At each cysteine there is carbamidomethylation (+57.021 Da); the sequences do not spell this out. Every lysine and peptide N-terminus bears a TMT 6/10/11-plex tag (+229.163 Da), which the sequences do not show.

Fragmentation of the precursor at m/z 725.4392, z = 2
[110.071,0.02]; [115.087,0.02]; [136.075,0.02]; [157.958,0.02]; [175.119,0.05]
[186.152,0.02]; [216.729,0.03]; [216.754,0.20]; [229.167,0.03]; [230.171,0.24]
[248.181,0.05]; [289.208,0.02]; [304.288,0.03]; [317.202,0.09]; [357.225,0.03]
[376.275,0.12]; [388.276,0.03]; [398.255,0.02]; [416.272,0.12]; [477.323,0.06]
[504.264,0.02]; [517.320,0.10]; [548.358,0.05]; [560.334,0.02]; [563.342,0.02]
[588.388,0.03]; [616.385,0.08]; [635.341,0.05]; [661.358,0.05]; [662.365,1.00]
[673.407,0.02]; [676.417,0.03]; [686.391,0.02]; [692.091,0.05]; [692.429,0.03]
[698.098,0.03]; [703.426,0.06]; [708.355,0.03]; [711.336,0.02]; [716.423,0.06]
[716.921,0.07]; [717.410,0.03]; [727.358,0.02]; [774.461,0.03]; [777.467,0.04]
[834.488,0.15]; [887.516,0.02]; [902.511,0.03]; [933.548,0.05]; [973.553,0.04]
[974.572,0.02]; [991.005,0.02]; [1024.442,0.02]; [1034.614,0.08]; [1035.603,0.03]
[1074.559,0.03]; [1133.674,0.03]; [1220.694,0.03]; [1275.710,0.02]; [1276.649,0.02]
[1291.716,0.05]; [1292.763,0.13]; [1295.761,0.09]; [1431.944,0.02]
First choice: SVTVGTQATK
Estimated probability: 99%
PTMs: only the fixed ones
Calculated mass: 1448.8604 Da
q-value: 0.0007
Source protein: Nardilysin (Nrdc, P47245)
Residues: 987-996
Protein's organism: Rattus norvegicus
Termini: one end was not made by the enzyme
Residues the ladder does not order: none
Identified fragments:
ion	m/z
y1 +K	376.28
y2 +T	477.32
y3 +A	548.36
y4 +Q	676.42
y5 +T	777.47
y6 +G	834.49
y7 +V	933.55
y8 +T	1034.61
y9 +V	1133.67
b1 +S	317.20
b2 +V	416.27
b3 +T	517.32
b4 +V	616.39
b5 +G	673.41
b6 +T	774.46
b7 +Q	902.51
b8 +A	973.55
b2-H2O	398.26
a1	289.21
a2	388.28
a4	588.39
prec-H2O²⁺	716.42
prec-NH3²⁺	716.92
intact tag	230.17

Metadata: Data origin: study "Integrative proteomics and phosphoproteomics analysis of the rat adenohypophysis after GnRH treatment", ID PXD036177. The analysed material came from Rattus norvegicus. The sample: material: adenohypophysis; multiplexed conditions: negative control and GnRH (gonadorelin) treated. Enzyme: trypsin. Note that the data were acquired on Q Exactive HF with HCD fragmentation.